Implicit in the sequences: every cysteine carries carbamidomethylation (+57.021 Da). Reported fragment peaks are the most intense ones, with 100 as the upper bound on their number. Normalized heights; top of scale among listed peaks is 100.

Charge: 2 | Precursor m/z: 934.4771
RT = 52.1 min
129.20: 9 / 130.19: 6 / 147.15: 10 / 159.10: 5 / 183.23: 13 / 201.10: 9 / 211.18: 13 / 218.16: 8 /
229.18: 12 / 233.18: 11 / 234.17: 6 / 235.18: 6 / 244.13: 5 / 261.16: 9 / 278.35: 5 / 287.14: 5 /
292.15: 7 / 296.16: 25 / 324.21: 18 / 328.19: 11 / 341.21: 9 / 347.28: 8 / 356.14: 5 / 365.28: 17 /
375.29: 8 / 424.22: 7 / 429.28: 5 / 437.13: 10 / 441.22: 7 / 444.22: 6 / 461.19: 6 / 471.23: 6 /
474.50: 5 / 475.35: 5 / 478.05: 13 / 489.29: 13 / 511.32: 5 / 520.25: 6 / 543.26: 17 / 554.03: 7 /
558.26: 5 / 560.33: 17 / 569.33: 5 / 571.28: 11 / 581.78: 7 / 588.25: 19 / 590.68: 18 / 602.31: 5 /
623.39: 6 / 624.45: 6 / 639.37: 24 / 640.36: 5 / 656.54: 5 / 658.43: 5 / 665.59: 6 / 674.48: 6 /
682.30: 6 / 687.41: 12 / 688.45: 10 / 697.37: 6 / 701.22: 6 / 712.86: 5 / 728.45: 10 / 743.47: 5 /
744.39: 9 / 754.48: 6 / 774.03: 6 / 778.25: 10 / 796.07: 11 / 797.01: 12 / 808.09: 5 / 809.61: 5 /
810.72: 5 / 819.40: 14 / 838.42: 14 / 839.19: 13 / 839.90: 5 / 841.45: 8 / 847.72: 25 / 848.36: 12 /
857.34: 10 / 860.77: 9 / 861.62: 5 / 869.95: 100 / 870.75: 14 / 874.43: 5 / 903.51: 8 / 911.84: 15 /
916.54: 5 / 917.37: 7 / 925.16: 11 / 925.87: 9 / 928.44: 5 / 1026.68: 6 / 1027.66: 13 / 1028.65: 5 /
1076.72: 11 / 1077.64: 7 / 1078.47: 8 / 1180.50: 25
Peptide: CYLGPHLSHDPILFAK - 99%
Mods: only the fixed ones; Formula: C87H130N22O22S; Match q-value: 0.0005; Protein: THO complex subunit 2 (THOC2, Q8NI27); Measured neutral mass: 1866.940 Da; Peptide ends: one end was not made by the enzyme
Fragment ions:
129.20 y1-H2O
147.15 y1
201.10 y2-NH3
218.16 y2
296.16 a2
324.21 b2
347.28 y3-H2O
365.28 y3
437.13 b3
639.37 y11^2+ or b11^2+
728.45 b6
841.45 b7
925.87 prec-H2O^2+
928.44 b8
1027.66 y9
1028.65 y9 isotope
1180.50 b10

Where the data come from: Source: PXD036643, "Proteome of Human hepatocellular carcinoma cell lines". Organism(s): Homo sapiens. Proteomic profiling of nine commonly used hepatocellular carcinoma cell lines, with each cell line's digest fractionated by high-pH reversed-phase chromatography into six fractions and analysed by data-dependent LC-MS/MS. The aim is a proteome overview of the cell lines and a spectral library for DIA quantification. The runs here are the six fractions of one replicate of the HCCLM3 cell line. Recorded for this sample: run type: fraction series; strain: HCCLM3; material: cultured cells; health: hepatocellular carcinoma; medium: DMEM with 10% fetal bovine serum; extract: whole-cell lysate tryptic peptides, high-pH reversed-phase fractionated; fraction: 6. Enzyme: trypsin. MS instrument: Q Exactive HF | fragmentation: HCD. MS2 resolution: low (0.5 m/z tolerance).